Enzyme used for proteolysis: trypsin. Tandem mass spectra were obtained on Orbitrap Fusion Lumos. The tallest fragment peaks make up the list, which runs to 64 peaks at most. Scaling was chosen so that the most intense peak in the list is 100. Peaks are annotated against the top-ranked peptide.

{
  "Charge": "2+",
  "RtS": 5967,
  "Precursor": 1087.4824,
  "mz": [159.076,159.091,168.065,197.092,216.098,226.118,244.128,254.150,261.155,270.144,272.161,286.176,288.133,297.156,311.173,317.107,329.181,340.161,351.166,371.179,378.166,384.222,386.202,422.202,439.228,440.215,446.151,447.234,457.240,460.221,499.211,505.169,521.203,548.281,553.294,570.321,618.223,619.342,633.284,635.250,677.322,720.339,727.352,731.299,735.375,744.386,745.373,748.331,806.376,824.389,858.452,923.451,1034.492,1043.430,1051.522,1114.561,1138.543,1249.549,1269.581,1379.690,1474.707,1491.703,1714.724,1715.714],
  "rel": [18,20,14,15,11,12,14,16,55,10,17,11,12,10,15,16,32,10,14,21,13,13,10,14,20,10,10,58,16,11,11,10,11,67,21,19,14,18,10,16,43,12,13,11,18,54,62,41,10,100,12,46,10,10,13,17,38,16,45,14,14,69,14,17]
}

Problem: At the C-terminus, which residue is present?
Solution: Lysine [K].

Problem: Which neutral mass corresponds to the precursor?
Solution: 2172.950 Da, calculated as (m/z − 1.00728) × 2.

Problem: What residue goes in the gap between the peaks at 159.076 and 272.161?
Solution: The two peaks differ by 113.085; this matches leucine or isoleucine (L/I), residue mass 113.084.

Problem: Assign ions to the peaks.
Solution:
y2 +NK: 261.155
y3 +W: 447.234
y4 +T: 548.281
y5 +E: 677.322
y6 +F: 824.389
y7 +V: 923.451
y8 +Q: 1051.522
y9 +S: 1138.543
y10 +M: 1269.581
y14: 1714.724
b2 +SA: 159.076
b3 +L: 272.161
b4 +G: 329.181
b5 +M: 460.221
y2-NH3: 244.128
y6-H2O: 806.376
y8-NH3: 1034.492
y12-H2O^2: 748.331
b3-H2O: 254.150
b4-H2O: 311.173
SQ internal: 216.098
TW internal: 288.133
SND internal: 317.107
FET internal: 378.166
SNDE internal: 446.151
W immonium: 159.091
y14+i: 1715.714

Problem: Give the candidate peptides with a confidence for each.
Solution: SALGMSNDEMSQVFETWNK, probability 0.99

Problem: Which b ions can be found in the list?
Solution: b2, b3, b4 and b5.

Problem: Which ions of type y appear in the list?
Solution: y2, y3, y4, y5, y6, y7, y8, y9, y10 and y14.

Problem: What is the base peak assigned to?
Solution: The peak at m/z 824.389 is assigned to y6, which represents the last 6 residues (FETWNK), charge 1+.